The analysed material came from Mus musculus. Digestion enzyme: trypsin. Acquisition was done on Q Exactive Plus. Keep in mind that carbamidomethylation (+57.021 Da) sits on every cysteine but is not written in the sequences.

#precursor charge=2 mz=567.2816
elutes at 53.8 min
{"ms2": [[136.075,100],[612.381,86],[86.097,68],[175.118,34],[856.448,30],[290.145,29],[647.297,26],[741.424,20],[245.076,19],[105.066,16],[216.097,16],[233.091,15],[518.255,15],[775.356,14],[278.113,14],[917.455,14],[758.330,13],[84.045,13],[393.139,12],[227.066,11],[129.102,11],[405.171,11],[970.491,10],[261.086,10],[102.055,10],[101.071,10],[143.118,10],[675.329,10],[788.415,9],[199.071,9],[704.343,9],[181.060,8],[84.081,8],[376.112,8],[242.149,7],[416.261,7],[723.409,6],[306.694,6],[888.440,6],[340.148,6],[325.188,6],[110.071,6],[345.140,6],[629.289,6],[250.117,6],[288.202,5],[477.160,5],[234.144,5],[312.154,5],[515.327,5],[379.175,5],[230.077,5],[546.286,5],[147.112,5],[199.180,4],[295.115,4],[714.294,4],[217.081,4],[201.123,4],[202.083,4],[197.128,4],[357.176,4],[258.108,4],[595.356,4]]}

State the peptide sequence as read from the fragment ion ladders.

The precursor ion (m/z 567.2816, charge 2+) has a neutral mass of 1132.549 Da.

y ladder, read from the C-terminal end, beginning with water plus a proton (19.018):
y1 175.118: +156.100 = R
y2 288.202: +113.084 = L/I
y3 416.261: +128.059 = Q
y4 515.327: +99.066 = V
y5 612.381: +97.054 = P
y6 741.424: +129.043 = E
y7 856.448: +115.024 = D
y8 970.491: +114.043 = N
Spacing between the final y ion and MH+: 163.06 = Y

b-ion ladder, read starting at the N-terminus, from a single proton (1.007):
b2 278.113: +277.106 = a mass that would fit N + Y
b3 393.139: +115.026 = D

The peptide assignment is YNDEPVQIR, for which the calculated mass is 1132.551 Da. The masses do not tell L from I, so that choice is not read from the ladders.

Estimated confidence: 0.99
Interpreted peaks:
84.045 → Imm-E-H2O
86.097 → Imm-L/I
101.071 → Imm-Q
102.055 → Imm-E
136.075 → Imm-Y
175.118 → y1
197.128 → int. PV
202.083 → int. ND-CO
217.081 → int. DE-CO
227.066 → int. DE-H2O
230.077 → int. ND
242.149 → int. QI
245.076 → int. DE
250.117 → a2
261.086 → b2-NH3
278.113 → b2
288.202 → y2
306.694 → y5(2+)
325.188 → int. PVQ
376.112 → b3-NH3
393.139 → b3
416.261 → y3
515.327 → y4
595.356 → y5-NH3
612.381 → y5
723.409 → y6-H2O
741.424 → y6
856.448 → y7
970.491 → y8